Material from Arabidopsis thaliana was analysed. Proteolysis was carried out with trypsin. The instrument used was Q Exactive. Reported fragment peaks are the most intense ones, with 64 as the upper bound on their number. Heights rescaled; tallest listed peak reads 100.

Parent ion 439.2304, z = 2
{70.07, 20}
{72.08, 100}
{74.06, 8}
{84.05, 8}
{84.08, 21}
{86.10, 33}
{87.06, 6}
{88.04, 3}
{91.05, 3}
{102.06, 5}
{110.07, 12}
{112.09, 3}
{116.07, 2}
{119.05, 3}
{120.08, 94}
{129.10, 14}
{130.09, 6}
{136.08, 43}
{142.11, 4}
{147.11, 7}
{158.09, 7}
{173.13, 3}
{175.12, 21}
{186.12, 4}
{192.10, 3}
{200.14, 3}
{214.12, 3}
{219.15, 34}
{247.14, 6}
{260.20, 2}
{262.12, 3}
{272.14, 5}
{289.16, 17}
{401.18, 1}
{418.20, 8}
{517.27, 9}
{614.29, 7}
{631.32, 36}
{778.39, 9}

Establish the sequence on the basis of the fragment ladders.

Precursor at m/z 439.2304 and 2+, hence neutral mass 876.446 Da.

The y ions, taken from the C-terminus, build up from water plus a proton (19.018):
y1 175.12: +156.10 = R
y2 289.16: +114.04 = N
y3 418.20: +129.04 = E
y4 517.27: +99.07 = V
y5 631.32: +114.05 = N
y6 778.39: +147.07 = F
Last y ion to whole peptide (MH+): 99.06 = V

The spectrum matches VFNVENR, whose calculated mass is 876.445 Da.

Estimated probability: 99%
Peaks accounted for:
  72.08 Imm-V
  120.08 Imm-F
  631.32 y5
  219.15 a2
  175.12 y1
  289.16 y2
  778.39 y6
  517.27 y4
  418.20 y3
  84.05 Imm-E-H2O
  614.29 y5-NH3
  158.09 y1-NH3
  87.06 Imm-N
  247.14 b2
  102.06 Imm-E
  272.14 y2-NH3
  186.12 internal-NV-CO
  112.09 Imm-R-NH3
  214.12 internal-NV
  262.12 internal-FN
  401.18 y3-NH3